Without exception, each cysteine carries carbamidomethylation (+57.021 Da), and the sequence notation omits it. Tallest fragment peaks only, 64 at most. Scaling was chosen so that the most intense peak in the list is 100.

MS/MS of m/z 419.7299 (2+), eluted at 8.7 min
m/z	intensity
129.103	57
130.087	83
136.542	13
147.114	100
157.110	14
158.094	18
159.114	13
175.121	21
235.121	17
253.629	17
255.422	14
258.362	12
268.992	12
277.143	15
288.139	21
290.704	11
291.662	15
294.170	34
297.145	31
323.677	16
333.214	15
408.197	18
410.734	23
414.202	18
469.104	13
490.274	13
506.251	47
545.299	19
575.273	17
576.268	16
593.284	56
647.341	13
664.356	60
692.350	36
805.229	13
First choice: RHPDSVK, probability 0.85
PTMs: none | Chemical formula: C35H59N13O11 | Calculated monoisotopic mass: 837.4457 Da | Mass error: -0.5 ppm | Bond coverage: 4 of 6 | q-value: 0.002
What each peak is: {"147.114": "y1", "130.087": "y1-NH3", "664.356": "a6", "129.103": "y1-H2O", "593.284": "b5", "506.251": "b4", "692.350": "b6", "294.170": "b2", "297.145": "b5(2+)", "288.139": "b5-H2O(2+)", "545.299": "y5", "575.273": "b5-H2O", "253.629": "b4(2+)", "235.121": "int. HP", "333.214": "y3", "277.143": "b2-NH3"}

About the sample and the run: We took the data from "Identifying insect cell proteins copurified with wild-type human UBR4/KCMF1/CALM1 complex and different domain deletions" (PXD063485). The sample comes from Trichoplusia ni. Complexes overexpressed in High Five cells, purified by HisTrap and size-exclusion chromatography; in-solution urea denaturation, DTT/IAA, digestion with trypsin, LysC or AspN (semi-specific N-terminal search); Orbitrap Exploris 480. The sample: strain: High Five cells; material: purified recombinant human UBR4/KCMF1/CALM1 complex with copurified insect proteins; extract: HisTrap affinity and size-exclusion purification. Protein digestion was performed with trypsin. Instrument and fragmentation method: Orbitrap Exploris 480, HCD.